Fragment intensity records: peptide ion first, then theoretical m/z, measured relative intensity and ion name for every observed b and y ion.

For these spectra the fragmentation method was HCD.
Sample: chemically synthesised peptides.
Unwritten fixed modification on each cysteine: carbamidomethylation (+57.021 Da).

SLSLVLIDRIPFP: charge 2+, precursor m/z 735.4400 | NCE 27
1. 116.071 ... 450 y1
2. 201.123 ... 260 b2
3. 263.139 ... 90 y2
4. 288.155 ... 250 b3
5. 360.192 ... 370 y3
6. 401.239 ... 210 b4
7. 473.276 ... 30 y4
8. 499.306 ... 100 b9++
9. 500.308 ... 210 b5
10. 604.374 ... 40 b11++
11. 613.392 ... 80 b6
12. 629.377 ... 110 y5
13. 677.908 ... 30 b12++
14. 744.404 ... 370 y6
15. 857.488 ... 569 y7
16. 970.572 ... 999 y8
17. 997.604 ... 200 b9
18. 1069.641 ... 460 y9
19. 1110.688 ... 579 b10
20. 1182.724 ... 40 y10
21. 1269.757 ... 80 y11
22. 1354.809 ... 210 b12

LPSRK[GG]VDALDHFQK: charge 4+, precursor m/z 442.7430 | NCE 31
1. 147.113 ... 150 y1
2. 211.144 ... 30 b2
3. 275.171 ... 50 y2
4. 280.153 ... 100 y4++
5. 337.666 ... 30 y5++
6. 394.208 ... 50 y6++
7. 422.240 ... 140 y3
8. 429.727 ... 120 y7++
9. 487.241 ... 60 y8++
10. 490.932 ... 20 y11+++
11. 491.277 ... 80 b8++
12. 519.943 ... 230 y12+++
13. 541.286 ... 50 b13+++
14. 552.294 ... 999 y13+++
15. 559.299 ... 140 y4
16. 657.844 ... 30 y10++
17. 674.326 ... 180 y5
18. 735.894 ... 20 y11++
19. 779.410 ... 120 y12++
20. 787.410 ... 70 y6
21. 858.447 ... 80 y7
22. 973.474 ... 70 y8
23. 981.548 ... 30 b8

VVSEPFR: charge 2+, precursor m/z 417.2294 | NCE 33
1. 175.119 ... 270 y1
2. 199.144 ... 100 b2
3. 322.187 ... 10 y2
4. 419.240 ... 350 y3
5. 548.283 ... 40 y4
6. 635.315 ... 999 y5
7. 734.383 ... 160 y6